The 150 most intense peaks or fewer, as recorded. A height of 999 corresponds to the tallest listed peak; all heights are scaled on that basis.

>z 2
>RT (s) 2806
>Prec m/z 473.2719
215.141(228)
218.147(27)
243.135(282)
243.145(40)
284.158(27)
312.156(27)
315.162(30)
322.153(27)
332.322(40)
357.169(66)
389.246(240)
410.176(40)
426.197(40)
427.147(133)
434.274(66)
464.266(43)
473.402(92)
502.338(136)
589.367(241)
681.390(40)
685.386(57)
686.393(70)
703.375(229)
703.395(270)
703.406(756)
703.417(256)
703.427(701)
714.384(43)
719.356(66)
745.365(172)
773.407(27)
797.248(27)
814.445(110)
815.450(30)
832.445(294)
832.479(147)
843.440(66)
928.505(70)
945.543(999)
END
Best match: LENSLTIR
How sure: 99%
Other candidates: none
Modifications: none
Formula: C40H72N12O14
Mass error: +0.2 ppm
Explained intensity: 40%
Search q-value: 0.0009
Protein's organism: Fasciola hepatica
Order taken from the database: T6-R8
Fragment annotation: 215.141 (a2), 243.135 (b2), 389.246 (y3), 426.197 (b4-H2O), 464.266 (precursor-H2O^2), 502.338 (y4), 589.367 (y5), 685.386 (y6-H2O), 686.393 (y6-NH3), 703.406 (y6), 814.445 (y7-H2O), 815.450 (y7-H2O M+1), 832.445 (y7)

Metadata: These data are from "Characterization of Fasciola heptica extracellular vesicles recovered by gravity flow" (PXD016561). The sample under study is from Fasciola hepatica. Extracellular vesicles from 5 h adult worm excretory-secretory culture, concentrated by gravity flow dialysis (1000 kDa) and 0.2 µm filtered; in-solution trypsin digestion, C18 stage tip, nanoLC-ESI-MS/MS on Orbitrap Fusion, Mascot/Scaffold search. The sample: material: extracellular vesicles from excretory-secretory products; time: adult stage, 5 h culture; extract: gravity flow dialysis isolation. Proteolysis was carried out with trypsin.